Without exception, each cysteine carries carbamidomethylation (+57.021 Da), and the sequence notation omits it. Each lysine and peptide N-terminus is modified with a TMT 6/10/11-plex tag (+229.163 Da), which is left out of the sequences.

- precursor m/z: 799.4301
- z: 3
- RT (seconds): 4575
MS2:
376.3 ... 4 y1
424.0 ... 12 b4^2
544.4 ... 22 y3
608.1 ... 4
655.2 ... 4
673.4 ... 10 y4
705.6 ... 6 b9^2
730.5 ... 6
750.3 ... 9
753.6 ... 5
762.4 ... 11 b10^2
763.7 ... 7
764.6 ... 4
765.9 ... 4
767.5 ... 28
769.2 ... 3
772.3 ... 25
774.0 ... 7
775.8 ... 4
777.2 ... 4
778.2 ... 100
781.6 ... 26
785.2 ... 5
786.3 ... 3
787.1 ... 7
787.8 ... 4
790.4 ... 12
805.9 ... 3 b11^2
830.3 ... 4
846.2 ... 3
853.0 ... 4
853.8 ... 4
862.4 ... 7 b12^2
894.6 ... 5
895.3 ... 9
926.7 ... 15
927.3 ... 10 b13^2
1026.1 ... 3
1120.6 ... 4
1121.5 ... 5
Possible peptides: {"SGKDGVMEM[+15.9949]NSIEPAK": 0.45, "SGKDGVM[+15.9949]EMNSIEPAK": 0.45}
From protein: Solute carrier family 2, facilitated glucose transporter member 3 (SLC2A3, P11169); Precursor neutral mass: 2395.268 Da

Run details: The sample material stems from Homo sapiens. Experimental condition: run type: fraction series; material: hiPSC-derived pancreatic endocrine cells and adult pancreatic islets (mixed in TMT pool); extract: basic pH reversed-phase peptide fraction. The proteins were cleaved with trypsin. The spectra come from Orbitrap Fusion, and fragmentation was by CID. MS2 resolution: low (0.5 m/z tolerance).